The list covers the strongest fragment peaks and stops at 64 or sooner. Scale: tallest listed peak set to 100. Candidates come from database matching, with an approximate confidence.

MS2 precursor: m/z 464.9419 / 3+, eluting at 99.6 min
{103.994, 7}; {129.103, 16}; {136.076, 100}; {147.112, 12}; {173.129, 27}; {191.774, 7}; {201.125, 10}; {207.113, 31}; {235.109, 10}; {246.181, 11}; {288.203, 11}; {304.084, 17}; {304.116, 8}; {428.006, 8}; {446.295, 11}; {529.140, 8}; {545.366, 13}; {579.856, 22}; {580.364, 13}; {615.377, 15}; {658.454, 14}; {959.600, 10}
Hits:
* YASIGDKIVVTVK, probability 0.99
Modified residues: none; Chemical formula: C64H109N15O19; Mass error: +1.0 ppm; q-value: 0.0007; Observed mass: 1391.804 Da; Residues the ladder does not order: S3-K7, V10-T11
Ions assigned: 129.103 = y1-H2O | 136.076 = Y immonium | 147.112 = y1 | 173.129 = internal SI-CO | 201.125 = internal SI | 207.113 = a2 | 235.109 = b2 | 246.181 = y2 | 446.295 = y4 | 545.366 = y5 | 579.856 = y11 2+ | 615.377 = y12 2+ | 658.454 = y6

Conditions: The sample analysed here came from Maribacter sp. MAR_2009_72. Recorded for this sample: strain: MAR_2009_72 (DSM 29384); material: cells; medium: HaHa_100V with 0.3 g/L casamino acids; treatment: galactose; dose: 2 g/L; time: harvest at OD600 0.25. Protein cleavage by trypsin. Instrument: Q Exactive HF (fragmentation by HCD).